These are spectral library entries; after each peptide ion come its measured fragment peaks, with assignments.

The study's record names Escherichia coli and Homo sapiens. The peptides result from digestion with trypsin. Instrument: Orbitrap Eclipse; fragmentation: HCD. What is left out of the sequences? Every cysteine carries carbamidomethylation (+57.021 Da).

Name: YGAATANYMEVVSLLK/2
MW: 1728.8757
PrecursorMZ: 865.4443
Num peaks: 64
110.071 302
120.081 389
129.102 507 y1-H2O
130.086 145 y1-NH3
136.075 544 Y immonium
140.107 999
147.113 336 y1
157.133 236
159.091 133
169.133 124
171.113 145
175.119 246
181.549 408
183.149 164
197.128 261
199.180 140
200.103 157 int GAA
201.123 216
209.103 212
211.144 149
214.155 292
218.150 185
221.092 409 b2
226.118 177
227.175 124
233.165 214
242.150 524
243.134 124
260.197 139 y2
261.160 167
283.140 169
292.129 550 b3
296.160 158
326.134 181
344.145 132
355.234 252
363.166 121 b4
377.198 129
390.200 166
446.204 150 b5-H2O
460.314 261 y4
559.382 138 y5
658.450 130 y6
753.388 411
787.493 141 y7
855.968 240
856.452 169
890.443 144
918.533 342 y8
959.203 163
1030.567 138
1060.569 229
1061.572 435
1081.596 345 y9
1143.541 190
1152.586 155
1175.614 162
1176.600 152
1195.640 402 y10
1246.651 222
1266.675 417 y11
1316.753 214
1367.723 445 y12
1438.766 141 y13
Confidence: confident, 99%

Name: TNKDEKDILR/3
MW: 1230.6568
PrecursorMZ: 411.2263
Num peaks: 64
86.096 324 L/I immonium
101.071 85
102.055 175 E immonium
110.071 342
112.087 83 R-NH3 immonium
115.086 96
120.081 176
129.102 999
130.086 184
133.043 78
136.076 317
140.107 188
145.097 91
147.113 230
158.092 154 y1-NH3
159.076 155
173.128 185
175.119 718 y1
181.544 92
181.554 132
185.165 119
186.124 166
187.071 75
201.124 70
209.092 93
212.103 62
226.119 115
237.135 65
240.134 124
246.156 217
258.145 79
276.156 63
288.204 149 y2
322.188 84
325.686 66
327.079 356
331.234 61
353.197 68
354.197 106
360.198 79
361.185 60
362.186 62
362.679 70
369.126 344
369.262 178
375.200 61
378.224 62 y6-H2O++
379.707 63
401.288 171 y3
402.231 62
419.206 65
473.284 130
515.267 176
516.316 323 y4
522.269 328
544.286 98
547.310 102
608.284 77
634.319 113
650.363 74
658.344 65
693.370 217
707.386 285
888.480 65 y7
Confidence: confident, 99%

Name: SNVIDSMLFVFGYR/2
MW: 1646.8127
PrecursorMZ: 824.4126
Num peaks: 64
110.071 108
120.081 241 F immonium
129.102 130
136.076 202 Y immonium
140.107 459
147.113 77
157.134 121
169.097 71
169.133 73
173.128 86
175.119 248 y1
181.544 110
181.554 183
183.149 110
185.055 82 b2-NH3
185.165 101 int VI-CO
197.128 72
199.180 62
201.123 137 int ID-CO
202.082 999 b2
213.160 64 int VI
226.119 79
228.134 90
229.119 108 int ID
233.165 62 int LF-CO
242.150 96
254.150 104
256.130 71
261.160 85 int LF
271.180 82
282.182 100
299.174 63
301.151 537 b3
314.172 63
325.187 75
328.187 66 int VID
353.219 74
369.213 94
369.250 107
383.157 66
395.204 128 y3
542.273 240 y4
560.262 130
632.341 79
641.342 193 y5
674.305 101
788.409 374 y6
884.441 329
894.012 73
901.493 394 y7
1016.576 80
1032.539 198 y8
1069.524 91
1119.566 425 y9
1131.596 114
1156.587 88
1157.588 124
1216.582 65 y10-H2O
1234.593 991 y10
1245.681 81
1347.676 636 y11
1391.746 65
1392.755 104
1446.739 72 y12
Confidence: confident, 99%

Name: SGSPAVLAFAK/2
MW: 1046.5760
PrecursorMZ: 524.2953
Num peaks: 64
84.044 98
84.081 277 K-NH3 immonium
86.096 999 L/I immonium
101.071 80
102.055 80
110.071 144
120.081 408 F immonium
129.102 384 y1-H2O
130.086 113 y1-NH3
133.043 70
136.076 331
140.107 242
141.102 98 int PA-CO
143.118 146 int AV-CO
145.061 205 b2
147.113 257 y1
157.134 74
159.092 105
169.097 180 int PA
171.113 88 int AV
173.128 248
175.119 152
185.092 85 int SP
185.165 79
199.181 122
201.124 75 y2-NH3
204.134 84
213.087 64
218.150 79 y2
223.108 65
228.134 119
232.093 146 b3
233.165 356
238.119 121
258.145 74
261.160 101
268.166 82 int PAV
365.219 81 y3
372.167 66
375.206 74
408.753 631 y8++
436.256 132 y4
443.264 171 y9-H2O++
517.983 65
520.631 71
520.965 73
536.334 70
549.340 189 y5
551.769 77
585.336 110
587.352 105
587.984 92
588.318 73
626.314 93
626.646 95
636.339 140
648.408 316 y6
685.873 85
700.435 63
706.355 142
719.445 246 y7
787.467 390
816.497 349 y8
819.434 73
Confidence: confident, 99%

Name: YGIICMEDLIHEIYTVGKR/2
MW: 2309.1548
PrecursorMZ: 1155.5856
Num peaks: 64
110.071 129 H immonium
120.081 113
129.102 214
136.075 325 Y immonium
140.107 375
159.091 137
175.119 524 y1
181.544 289
181.554 554
221.091 261 b2
226.119 109
274.121 197 int IC
288.202 85
289.154 158
334.176 731 b3
360.236 336 y3
403.196 99
419.262 87
459.303 131 y4
494.206 144
508.249 123
536.150 217 int CMED
560.351 242 y5
573.337 88
575.267 96
625.242 92
649.230 150
723.412 278 y6
836.499 331 y7
838.446 102
932.961 270
965.540 540 y8
982.401 236 b8
987.437 99
989.497 170
1047.031 97
1081.855 93
1094.605 108
1095.478 94 b9
1096.488 129
1102.601 981 y9
1103.604 999 y9 isotope
1147.087 149
1147.579 245
1215.687 332 y10
1216.687 495 y10 isotope
1275.623 140
1328.771 286 y11
1329.771 327 y11 isotope
1346.634 131
1353.703 116
1443.791 193 y12
1444.797 458
1465.812 95
1475.675 134
1490.709 96
1572.839 174 y13
1573.836 380
1588.763 150
1703.871 174 y14
1704.874 302 y14 isotope
1832.374 104
1864.904 349
1933.951 90
Confidence: confident, 98%